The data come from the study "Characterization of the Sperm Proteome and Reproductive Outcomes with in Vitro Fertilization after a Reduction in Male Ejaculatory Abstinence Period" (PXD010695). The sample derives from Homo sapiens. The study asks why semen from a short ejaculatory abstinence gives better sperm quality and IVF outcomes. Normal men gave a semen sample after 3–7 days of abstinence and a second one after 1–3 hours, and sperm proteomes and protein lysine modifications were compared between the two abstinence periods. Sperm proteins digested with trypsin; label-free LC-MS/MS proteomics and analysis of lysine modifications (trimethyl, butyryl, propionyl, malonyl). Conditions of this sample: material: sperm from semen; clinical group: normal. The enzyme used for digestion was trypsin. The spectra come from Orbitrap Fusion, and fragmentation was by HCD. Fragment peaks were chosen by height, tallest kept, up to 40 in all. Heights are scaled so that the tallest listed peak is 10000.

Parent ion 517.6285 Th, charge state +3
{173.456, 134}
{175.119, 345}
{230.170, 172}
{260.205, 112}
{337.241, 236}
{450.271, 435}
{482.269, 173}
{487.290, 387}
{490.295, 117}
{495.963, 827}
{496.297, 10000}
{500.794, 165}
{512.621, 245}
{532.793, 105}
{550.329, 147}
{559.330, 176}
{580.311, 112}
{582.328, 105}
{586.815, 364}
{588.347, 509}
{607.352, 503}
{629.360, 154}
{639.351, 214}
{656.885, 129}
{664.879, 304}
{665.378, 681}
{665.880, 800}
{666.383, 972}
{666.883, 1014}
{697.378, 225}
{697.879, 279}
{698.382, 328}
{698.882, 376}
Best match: [TMT6plex]-GM[Oxidation]K[TMT6plex]GDTVNVR, probability 90%
Molecular formula: C59[13C]8H117N17[15N]2O20S
Cleavages seen: 6 of 9
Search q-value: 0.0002
From protein: Outer dense fiber protein 2 (ODF2, Q5BJF6)
Position in protein: 47-56
Order not shown by the fragments: G1-M2, K3-D5
Peak identities: y_1 175.119 | y_5 588.347 | y_8(2+) 559.330 | b_5(2+) 482.269 | b_6(2+) 532.793 | b_7(2+) 582.328 | b_8(2+) 639.351 | y_8-H2O(2+) 550.329 | precursor-CH4SO(3+) 496.297 | tag ion 230.170